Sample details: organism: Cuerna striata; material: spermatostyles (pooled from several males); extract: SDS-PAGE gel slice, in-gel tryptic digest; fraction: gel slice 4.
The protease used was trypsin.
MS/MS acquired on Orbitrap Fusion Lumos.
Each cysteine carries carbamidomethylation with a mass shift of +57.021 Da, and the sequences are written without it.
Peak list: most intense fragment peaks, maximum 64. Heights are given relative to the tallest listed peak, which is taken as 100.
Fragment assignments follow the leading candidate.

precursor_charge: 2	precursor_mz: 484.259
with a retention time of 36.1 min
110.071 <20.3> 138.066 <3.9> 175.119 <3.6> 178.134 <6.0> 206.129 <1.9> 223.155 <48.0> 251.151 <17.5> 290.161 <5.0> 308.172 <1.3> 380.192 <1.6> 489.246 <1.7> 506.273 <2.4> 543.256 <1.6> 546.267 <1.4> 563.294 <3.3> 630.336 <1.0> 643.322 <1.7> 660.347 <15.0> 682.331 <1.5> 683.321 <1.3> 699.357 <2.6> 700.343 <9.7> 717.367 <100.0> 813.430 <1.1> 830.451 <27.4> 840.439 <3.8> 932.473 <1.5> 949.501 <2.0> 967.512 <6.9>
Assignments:
- 175.12: y1
- 506.27: y4
- 563.29: y5
- 660.35: y6
- 717.37: y7
- 830.45: y8
- 251.15: b2
- 308.17: b3
- 630.34: b7
- 489.25: y4-NH3
- 546.27: y5-NH3
- 643.32: y6-NH3
- 700.34: y7-NH3
- 813.43: y8-NH3
- 290.16: b3-H2O
- 223.16: a2
- 967.51: precursor
- 110.07: H immonium
Likeliest peptide: HIGPGPAYR
Posterior probability: 99%
Monoisotopic mass: 966.5035 Da
Explained intensity: 91%
Cleavages seen: 7 of 8
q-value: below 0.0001
From protein: Uncharacterized protein (g.15500, A0A1B6F098)
Position in protein: 50-58
Stretches of unproven order: P6-A7